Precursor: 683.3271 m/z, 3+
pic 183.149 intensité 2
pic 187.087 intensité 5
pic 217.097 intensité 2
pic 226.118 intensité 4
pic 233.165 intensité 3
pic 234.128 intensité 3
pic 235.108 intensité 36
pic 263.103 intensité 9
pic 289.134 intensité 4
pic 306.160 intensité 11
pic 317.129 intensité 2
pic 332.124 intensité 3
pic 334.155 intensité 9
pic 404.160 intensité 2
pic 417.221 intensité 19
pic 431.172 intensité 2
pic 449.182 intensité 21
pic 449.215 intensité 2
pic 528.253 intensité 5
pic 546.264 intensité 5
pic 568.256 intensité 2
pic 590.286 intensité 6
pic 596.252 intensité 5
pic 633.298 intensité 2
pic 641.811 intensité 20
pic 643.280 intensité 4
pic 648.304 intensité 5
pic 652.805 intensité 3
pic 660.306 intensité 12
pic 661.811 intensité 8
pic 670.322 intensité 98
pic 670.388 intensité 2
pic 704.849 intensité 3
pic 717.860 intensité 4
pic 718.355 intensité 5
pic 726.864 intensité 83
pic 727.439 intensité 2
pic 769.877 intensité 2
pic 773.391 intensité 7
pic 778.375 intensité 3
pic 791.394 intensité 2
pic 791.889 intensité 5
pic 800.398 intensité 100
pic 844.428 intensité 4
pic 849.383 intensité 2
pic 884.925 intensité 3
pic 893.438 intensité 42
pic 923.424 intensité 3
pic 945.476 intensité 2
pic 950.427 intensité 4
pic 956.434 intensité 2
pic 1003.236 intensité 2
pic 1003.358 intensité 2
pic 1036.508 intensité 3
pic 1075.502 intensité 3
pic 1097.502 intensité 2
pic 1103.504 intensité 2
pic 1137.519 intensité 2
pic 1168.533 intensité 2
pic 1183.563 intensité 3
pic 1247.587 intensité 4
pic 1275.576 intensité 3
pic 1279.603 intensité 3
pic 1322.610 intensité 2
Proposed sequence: unidentified
Measured neutral mass: 2046.959 Da

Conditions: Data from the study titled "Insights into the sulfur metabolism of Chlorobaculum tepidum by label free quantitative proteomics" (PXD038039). In terms of species, the sample is from Chlorobaculum tepidum TLS. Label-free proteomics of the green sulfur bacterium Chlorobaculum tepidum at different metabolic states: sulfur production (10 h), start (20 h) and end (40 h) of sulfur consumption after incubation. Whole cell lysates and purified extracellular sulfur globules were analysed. Conditions of this sample: material: whole cell lysate; time: 40 hours post incubation. Protein cleavage by trypsin. Precursor fragmentation: HCD.